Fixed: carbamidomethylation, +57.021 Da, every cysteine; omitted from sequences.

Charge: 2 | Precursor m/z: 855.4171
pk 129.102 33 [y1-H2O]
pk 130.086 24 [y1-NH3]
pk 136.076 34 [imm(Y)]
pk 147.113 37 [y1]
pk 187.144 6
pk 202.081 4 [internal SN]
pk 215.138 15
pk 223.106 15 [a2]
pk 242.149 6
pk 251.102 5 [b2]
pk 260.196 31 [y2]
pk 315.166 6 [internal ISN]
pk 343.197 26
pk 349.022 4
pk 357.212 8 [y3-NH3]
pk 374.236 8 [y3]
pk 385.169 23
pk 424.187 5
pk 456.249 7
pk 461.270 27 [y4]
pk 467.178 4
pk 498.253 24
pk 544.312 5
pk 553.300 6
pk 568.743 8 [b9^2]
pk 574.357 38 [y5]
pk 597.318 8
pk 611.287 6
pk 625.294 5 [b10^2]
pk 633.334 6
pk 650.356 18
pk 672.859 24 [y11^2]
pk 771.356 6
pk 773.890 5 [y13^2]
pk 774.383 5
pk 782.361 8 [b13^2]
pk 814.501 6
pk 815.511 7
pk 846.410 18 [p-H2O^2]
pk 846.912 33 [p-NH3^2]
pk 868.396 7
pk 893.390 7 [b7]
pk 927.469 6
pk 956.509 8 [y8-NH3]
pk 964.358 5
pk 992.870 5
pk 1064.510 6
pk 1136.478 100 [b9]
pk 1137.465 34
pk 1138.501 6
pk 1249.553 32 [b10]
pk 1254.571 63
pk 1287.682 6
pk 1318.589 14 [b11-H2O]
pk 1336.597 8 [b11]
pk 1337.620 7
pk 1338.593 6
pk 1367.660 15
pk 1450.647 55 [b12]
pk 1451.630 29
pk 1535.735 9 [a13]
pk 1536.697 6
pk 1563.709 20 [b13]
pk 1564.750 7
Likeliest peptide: YSDEELRQDISNLK
Assignment confidence: confident
Next best: -
Chemical formula: C72H116N20O28; Calculated mass: 1708.8268 Da; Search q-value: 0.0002; Organism: Saccharomyces cerevisiae; Precursor neutral mass: 1708.820 Da; Stretches of unproven order: E4-R7, Q8-D9

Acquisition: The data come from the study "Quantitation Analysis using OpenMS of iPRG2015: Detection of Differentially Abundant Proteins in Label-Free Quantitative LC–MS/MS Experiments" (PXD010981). Organism(s): Saccharomyces cerevisiae. Sample details: strain: S288c (ATCC 204508); material: tryptic digest of whole cells with spiked-in protein digests; spike-in mixture: sample 1. The protease here was trypsin. MS instrument: Q Exactive | fragmentation: HCD.